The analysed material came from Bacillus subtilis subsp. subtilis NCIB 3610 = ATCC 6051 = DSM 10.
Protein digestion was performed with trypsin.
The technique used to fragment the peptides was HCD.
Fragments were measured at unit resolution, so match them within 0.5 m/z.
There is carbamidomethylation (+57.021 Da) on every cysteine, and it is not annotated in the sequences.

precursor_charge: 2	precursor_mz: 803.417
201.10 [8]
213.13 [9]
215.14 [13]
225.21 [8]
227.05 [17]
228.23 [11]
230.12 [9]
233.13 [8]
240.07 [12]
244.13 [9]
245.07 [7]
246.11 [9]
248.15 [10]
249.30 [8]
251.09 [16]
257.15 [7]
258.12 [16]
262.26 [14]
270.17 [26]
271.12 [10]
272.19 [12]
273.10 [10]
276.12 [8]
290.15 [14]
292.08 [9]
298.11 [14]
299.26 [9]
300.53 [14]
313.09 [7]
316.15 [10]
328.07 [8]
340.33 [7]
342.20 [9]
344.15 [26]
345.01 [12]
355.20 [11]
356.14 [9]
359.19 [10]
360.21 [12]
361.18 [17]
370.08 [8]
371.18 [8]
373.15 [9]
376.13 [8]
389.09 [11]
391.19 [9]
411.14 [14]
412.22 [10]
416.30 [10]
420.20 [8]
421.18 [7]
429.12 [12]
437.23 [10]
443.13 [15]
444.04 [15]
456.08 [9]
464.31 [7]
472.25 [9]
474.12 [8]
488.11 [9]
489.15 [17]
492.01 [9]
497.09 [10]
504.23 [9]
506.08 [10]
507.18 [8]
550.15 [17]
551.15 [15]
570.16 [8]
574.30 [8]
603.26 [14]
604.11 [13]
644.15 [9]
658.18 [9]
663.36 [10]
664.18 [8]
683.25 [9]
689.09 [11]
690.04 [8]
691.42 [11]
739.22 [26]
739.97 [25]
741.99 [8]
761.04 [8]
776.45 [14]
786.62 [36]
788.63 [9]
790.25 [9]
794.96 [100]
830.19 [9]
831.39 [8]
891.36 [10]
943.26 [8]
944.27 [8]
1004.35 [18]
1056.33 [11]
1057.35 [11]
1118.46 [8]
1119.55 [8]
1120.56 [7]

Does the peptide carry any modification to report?
No reportable modification.

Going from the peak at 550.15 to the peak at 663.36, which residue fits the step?
The peaks are 113.21 apart, matching leucine or isoleucine (L/I) with residue mass 113.08.

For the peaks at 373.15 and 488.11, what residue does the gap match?
The match is aspartate (D): gap 114.96, residue mass 115.03.

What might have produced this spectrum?
ESRDDLNIILFDR, confident

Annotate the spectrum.
290.15 -> y2, 355.20 -> b3-H2O, 373.15 -> b3, 420.20 -> y3-NH3, 437.23 -> y3, 488.11 -> b4, 550.15 -> y4, 603.26 -> b5, 663.36 -> y5, 776.45 -> y6, 943.26 -> b8, 1118.46 -> y9

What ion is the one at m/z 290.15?
That peak, m/z 290.15, is y2: the last 2 residues (DR), charge 1+.

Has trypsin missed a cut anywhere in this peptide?
Cleavage was missed after R3, for a total of 1.

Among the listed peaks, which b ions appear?
b3, b4, b5 and b8.

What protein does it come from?
NADH dehydrogenase-like protein YutJ (yutJ, O32117), residues 162 to 174.